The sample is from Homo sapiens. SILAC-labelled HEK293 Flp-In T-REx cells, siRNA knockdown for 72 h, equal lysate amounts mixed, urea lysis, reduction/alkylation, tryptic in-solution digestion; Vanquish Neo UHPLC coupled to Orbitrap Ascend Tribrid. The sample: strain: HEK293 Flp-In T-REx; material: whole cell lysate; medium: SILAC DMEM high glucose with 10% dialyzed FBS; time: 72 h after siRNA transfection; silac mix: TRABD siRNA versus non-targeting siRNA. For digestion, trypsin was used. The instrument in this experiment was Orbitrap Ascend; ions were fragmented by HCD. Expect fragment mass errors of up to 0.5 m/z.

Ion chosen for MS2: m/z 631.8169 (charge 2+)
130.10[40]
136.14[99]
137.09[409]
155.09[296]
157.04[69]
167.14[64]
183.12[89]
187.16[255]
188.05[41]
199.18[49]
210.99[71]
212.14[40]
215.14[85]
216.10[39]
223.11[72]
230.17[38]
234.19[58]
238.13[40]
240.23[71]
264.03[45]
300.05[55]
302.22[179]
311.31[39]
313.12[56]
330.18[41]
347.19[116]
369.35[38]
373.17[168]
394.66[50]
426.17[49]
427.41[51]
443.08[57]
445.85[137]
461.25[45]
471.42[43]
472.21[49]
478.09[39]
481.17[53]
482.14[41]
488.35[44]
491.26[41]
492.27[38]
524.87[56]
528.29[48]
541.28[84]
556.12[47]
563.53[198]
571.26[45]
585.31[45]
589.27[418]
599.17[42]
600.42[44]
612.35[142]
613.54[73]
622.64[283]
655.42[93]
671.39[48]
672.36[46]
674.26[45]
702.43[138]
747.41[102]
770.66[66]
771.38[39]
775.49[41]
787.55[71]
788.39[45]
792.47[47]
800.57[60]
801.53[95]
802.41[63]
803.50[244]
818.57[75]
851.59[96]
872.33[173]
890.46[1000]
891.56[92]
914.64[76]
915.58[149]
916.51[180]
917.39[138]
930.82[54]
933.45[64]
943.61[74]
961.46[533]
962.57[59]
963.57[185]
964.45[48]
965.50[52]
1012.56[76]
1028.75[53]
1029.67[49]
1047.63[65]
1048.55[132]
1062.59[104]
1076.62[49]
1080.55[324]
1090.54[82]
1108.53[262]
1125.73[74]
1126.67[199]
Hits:
- R[+10.0083]PGYGAYDAFK[+8.0142]	near certain, 99%
PTMs: a heavy SILAC label on R1 and a heavy SILAC label on K11 | Chemical formula: C46[13C]12H81N9[15N]6O16 | Calculated monoisotopic mass: 1261.6210 Da | Bonds covered: 6 of 10 | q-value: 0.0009 | Protein: Eukaryotic translation initiation factor 2 subunit 1 (EIF2S1, P05198) | Location: 144-154 | Protein's organism: Homo sapiens
Ions assigned: immonium Y (136.14) | y1-18 (137.09) | y1 (155.09) | y2 (302.22) | y3 (373.17) | b8^2+ (445.85) | y4 (488.35) | b5 (541.28) | b6 (612.35) | b6 iso1 (613.54) | p-18^2+ (622.64) | a7 (747.41) | b7 (775.49) | b8-18 (872.33) | b8 (890.46) | b8 iso1 (891.56) | a9 (933.45) | b9 (961.46) | b9 iso1 (962.57) | a10 (1080.55) | b10-18 (1090.54) | b10 (1108.53)